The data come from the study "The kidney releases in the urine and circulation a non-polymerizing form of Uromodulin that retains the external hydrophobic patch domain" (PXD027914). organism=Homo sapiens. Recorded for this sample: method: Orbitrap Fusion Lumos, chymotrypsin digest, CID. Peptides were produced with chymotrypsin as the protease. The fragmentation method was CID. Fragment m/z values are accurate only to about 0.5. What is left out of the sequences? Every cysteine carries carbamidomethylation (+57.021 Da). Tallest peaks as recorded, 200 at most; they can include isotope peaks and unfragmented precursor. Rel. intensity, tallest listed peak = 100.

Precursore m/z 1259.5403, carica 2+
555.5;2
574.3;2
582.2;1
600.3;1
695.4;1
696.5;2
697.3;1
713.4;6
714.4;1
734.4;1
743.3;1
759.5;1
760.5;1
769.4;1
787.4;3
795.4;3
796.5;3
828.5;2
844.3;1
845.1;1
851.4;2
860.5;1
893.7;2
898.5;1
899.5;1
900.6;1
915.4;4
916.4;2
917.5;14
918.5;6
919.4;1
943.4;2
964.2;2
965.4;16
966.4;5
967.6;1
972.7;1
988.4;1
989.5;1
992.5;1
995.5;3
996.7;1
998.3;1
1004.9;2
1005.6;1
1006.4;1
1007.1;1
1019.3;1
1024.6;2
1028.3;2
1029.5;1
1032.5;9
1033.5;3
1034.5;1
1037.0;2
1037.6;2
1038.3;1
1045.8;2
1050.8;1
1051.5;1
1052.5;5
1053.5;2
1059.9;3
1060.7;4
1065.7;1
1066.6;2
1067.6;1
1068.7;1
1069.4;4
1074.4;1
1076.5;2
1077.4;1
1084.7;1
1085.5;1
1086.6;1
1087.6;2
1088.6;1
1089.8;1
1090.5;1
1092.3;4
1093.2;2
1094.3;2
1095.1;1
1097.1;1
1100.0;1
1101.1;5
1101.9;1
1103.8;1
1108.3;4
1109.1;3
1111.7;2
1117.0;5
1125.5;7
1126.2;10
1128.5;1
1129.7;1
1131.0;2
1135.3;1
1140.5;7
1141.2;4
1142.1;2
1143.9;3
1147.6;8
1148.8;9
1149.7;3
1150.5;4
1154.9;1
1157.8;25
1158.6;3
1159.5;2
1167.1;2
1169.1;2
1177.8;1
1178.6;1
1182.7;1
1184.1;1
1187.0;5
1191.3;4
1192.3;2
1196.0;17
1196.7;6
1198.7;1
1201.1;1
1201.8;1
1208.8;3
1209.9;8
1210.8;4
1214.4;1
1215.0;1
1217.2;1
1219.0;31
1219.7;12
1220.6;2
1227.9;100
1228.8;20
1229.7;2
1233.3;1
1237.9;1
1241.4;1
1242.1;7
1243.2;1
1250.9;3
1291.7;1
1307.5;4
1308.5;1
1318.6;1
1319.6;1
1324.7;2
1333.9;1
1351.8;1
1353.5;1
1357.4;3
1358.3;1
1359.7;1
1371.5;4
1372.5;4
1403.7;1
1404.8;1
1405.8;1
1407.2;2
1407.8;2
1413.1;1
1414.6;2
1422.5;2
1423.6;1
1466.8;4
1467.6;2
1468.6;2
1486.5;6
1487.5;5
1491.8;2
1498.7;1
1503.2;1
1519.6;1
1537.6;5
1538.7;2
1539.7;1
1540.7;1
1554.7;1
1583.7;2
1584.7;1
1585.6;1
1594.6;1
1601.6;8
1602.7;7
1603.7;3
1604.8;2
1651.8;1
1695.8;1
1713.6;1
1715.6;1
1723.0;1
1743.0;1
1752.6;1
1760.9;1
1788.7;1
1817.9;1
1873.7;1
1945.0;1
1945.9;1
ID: HTSTAM[+15.9949]AAQHGM[+15.9949]DDDGTGQKQIW (99%)
Formula: C102H156N32O39S2 | Theoretical neutral mass: 2517.0649 Da | Explained intensity: 20% | Backbone bonds with an ion: 9 of 22 | Organism: Homo sapiens | Precursor neutral mass: 2517.066 Da | Order not shown by the fragments: H1-T2, S3-A8, G11-D13, G16-Q19, K20-I22
Ions assigned:
mz,ion
574.3,y4
787.4,b8
915.4,b9
916.4,b9 iso1
917.5,y8
918.5,y8 iso1
1032.5,y9
1033.5,y9 iso1
1052.5,b10
1053.5,b10 iso1
1140.5,y21^2+
1147.6,y10
1157.8,b22^2+
1371.5,b13
1372.5,b13 iso1
1466.8,y13
1486.5,b14
1487.5,b14 iso1
1583.7,b15-H2O
1584.7,b15-H2O iso1
1601.6,b15
1602.7,b15 iso1